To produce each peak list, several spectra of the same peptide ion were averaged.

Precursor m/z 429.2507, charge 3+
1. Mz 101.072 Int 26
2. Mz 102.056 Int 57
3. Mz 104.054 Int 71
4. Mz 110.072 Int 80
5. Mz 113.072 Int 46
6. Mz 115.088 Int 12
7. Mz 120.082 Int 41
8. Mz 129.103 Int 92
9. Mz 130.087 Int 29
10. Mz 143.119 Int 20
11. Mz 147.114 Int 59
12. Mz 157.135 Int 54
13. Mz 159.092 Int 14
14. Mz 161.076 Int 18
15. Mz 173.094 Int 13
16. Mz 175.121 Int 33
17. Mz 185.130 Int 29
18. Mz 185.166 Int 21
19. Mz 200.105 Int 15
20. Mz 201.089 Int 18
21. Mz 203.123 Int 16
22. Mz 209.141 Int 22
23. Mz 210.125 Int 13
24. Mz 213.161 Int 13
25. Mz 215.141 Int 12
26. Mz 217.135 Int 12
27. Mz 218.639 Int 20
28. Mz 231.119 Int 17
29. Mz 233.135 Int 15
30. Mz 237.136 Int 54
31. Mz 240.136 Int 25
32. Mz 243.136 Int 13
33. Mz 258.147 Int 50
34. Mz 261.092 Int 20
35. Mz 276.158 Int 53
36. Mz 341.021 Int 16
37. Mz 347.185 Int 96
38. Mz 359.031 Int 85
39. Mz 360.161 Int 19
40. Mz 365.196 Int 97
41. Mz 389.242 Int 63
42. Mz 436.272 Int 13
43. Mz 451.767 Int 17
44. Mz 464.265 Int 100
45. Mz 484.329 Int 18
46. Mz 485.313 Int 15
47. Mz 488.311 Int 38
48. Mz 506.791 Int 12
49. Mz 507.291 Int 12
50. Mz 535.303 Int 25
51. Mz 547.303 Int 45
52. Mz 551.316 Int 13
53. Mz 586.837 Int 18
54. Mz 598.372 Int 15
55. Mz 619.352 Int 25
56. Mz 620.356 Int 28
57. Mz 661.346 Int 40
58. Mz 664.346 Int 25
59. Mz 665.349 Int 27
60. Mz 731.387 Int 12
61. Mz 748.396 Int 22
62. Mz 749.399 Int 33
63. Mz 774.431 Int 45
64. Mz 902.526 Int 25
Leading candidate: LAAQKLNPFQR
Est. probability: 99%
Calculated mass: 1284.7303 Da | Matched intensity: 18% | Bonds covered: 7 of 10 | Residues whose order the peaks leave open: A3-Q4, P8-Q10
Peak identities: 175.121 y1, 547.303 y4, 661.346 y5, 774.431 y6, 902.526 y7, 451.767 y7(2+), 551.316 y9(2+), 586.837 y10(2+), 185.130 b2, 157.135 a2, 101.072 Imm-Q, 120.082 Imm-F

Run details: The origin of the sample is Escherichia coli. The technique used to fragment the peptides was HCD.